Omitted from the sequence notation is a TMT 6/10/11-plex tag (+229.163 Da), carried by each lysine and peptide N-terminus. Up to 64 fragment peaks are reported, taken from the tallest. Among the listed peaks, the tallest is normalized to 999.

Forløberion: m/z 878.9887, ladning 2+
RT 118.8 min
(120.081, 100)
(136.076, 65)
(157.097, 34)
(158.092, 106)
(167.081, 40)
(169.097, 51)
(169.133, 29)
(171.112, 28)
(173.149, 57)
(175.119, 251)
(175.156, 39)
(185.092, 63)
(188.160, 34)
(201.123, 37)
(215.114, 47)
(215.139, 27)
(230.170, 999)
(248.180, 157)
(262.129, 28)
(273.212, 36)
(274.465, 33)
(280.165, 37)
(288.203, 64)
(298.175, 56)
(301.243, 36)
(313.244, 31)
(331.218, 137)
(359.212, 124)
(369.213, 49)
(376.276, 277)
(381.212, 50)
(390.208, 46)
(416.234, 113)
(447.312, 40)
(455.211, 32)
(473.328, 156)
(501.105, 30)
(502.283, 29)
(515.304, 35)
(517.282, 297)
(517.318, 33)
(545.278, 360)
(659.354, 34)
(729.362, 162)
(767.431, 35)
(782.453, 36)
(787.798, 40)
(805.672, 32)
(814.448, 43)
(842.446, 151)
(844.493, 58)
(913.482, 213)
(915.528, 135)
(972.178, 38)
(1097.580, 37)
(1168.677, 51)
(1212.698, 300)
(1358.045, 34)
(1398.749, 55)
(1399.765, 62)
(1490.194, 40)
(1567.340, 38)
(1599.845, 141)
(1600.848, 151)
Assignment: EGEPSIAPSLTLTGR
Estimated probability: 99%
Mods: only the fixed ones; Elemental formula: C73[13C]4H130N19[15N]O26; Theoretical neutral mass: 1755.9570 Da; Precursor mass error: +3.3 ppm; Backbone bonds with an ion: 7 of 14; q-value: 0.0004; Residues the ladder does not order: P4-S5, P8-G14
Peak assignments:
230.170  tag ion
545.278  b3
1212.698  y12
517.282  a3
175.119  y1
913.482  b7
729.362  b5
842.446  b6
331.218  a1
915.528  y9
359.212  b1
416.234  b2
158.092  y1-17
185.092  internal PS
844.493  y8
298.175  internal PSI
1398.749  y14
169.097  internal AP
369.213  internal PSIA
215.114  y2-17
814.448  a6
167.081  internal PS-18
201.123  internal SI
280.165  internal PSI-18
157.097  internal PS-28
215.139  internal LT

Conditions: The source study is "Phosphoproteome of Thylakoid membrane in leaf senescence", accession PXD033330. The sample is from Arabidopsis thaliana. Sample details: material: leaf thylakoid membrane; extract: phosphopeptides (Fe3+-NTA IMAC enrichment); fraction: 03. Digestion of the proteins employed trypsin. The instrument in this experiment was Q Exactive.